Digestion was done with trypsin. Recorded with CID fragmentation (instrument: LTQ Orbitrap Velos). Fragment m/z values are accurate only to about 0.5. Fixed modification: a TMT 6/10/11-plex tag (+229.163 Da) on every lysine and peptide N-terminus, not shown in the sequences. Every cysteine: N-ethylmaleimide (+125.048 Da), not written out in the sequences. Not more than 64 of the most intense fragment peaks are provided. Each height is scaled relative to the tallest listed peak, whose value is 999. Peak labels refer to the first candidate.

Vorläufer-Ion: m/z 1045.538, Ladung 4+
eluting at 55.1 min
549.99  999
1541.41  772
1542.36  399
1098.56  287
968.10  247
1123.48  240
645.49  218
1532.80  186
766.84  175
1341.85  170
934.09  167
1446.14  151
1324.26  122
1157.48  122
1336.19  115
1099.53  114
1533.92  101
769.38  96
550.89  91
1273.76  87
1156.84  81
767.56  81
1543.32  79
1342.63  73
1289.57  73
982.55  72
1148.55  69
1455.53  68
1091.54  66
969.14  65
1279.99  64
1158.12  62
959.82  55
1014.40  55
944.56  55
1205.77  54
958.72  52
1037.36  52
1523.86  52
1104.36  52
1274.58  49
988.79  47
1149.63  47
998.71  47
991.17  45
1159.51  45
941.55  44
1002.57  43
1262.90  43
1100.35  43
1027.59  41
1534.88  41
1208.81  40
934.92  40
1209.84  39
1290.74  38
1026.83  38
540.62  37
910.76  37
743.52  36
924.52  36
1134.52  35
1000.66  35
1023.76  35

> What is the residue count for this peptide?
Number of residues: 31.

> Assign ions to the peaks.
549.99	y8^2
645.49	b7^2
743.52	y4
766.84	b9^2
934.09	y16^2
944.56	y6
968.10	b12^2
991.17	y17^2
1098.56	y8
1099.53	y8 13C
1123.48	y19^2
1156.84	b15^2
1205.77	b16^2
1273.76	y21^2
1289.57	b7
1290.74	b7 13C
1324.26	y22^2
1446.14	b21-H2O^2 or y24^2
1532.80	b9
1533.92	b9 13C
1541.41	b23^2

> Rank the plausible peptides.
1) LNVFKNDQDTWDYTNPNLSGQGDPGSNPNKR - 0.99

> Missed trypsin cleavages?
2 found, after K5 and K30.

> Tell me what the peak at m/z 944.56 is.
m/z 944.56 is assigned as y6, that is, the last 6 residues (SNPNKR), charge 1+.